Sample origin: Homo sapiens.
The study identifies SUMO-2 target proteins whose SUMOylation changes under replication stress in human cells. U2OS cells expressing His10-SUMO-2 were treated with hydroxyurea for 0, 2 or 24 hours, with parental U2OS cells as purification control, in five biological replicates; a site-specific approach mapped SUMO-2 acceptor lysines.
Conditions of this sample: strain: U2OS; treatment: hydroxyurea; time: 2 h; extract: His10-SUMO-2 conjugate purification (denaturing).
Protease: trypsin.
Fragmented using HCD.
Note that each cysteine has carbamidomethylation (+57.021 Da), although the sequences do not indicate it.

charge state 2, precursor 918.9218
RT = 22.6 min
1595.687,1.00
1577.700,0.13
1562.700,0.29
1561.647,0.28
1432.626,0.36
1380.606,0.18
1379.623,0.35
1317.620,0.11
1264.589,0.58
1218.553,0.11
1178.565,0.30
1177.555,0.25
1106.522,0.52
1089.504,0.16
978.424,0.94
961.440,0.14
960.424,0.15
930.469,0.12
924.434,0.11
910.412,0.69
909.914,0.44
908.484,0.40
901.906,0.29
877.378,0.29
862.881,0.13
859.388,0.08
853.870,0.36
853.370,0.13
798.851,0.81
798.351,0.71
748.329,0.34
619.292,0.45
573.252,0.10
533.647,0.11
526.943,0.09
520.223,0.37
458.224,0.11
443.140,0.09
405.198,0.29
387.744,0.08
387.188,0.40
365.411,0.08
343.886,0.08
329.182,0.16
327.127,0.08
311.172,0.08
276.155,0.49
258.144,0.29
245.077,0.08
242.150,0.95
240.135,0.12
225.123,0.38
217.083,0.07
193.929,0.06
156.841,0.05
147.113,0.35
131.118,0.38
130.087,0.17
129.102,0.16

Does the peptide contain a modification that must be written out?
No.

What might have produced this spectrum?
LQSEDSAKTEEVDEEK, 0.99

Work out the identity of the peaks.
129.10 -> y1-18 | 130.09 -> y1-17 | 147.11 -> y1 | 217.08 -> SE internal | 225.12 -> b2-17 | 242.15 -> b2 | 245.08 -> ED internal | 258.14 -> y2-18 | 276.16 -> y2 | 311.17 -> b3-18 | 329.18 -> b3 | 387.19 -> y3-18 | 405.20 -> y3 | 458.22 -> b4 | 520.22 -> y4 | 573.25 -> b5 | 619.29 -> y5 | 748.33 -> y6 | 798.35 -> y14(2+) | 798.85 -> y14(2+)+i | 853.37 -> y15-18(2+) | 853.87 -> y15-17(2+) | 877.38 -> y7 | 909.91 -> p-18(2+) | 910.41 -> p-17(2+) | 960.42 -> y8-18 | 978.42 -> y8 | 1089.50 -> b10 | 1106.52 -> y9 | 1177.56 -> y10 | 1178.57 -> y10+i | 1218.55 -> b11 | 1264.59 -> y11 | 1317.62 -> b12 | 1379.62 -> y12 | 1595.69 -> y14

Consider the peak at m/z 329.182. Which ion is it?
mz=329.182; ion=b3; description=the first 3 residues (LQS), charge 1+

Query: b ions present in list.
b2, b3, b4, b5, b10, b11 and b12.

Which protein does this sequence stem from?
Tyrosine-protein kinase BAZ1B (BAZ1B, Q9UIG0), residues 1122 to 1137.

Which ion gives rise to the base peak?
You are looking at y14 at m/z 1595.687, which corresponds to the last 14 residues (SEDSAKTEEVDEEK), charge 1+.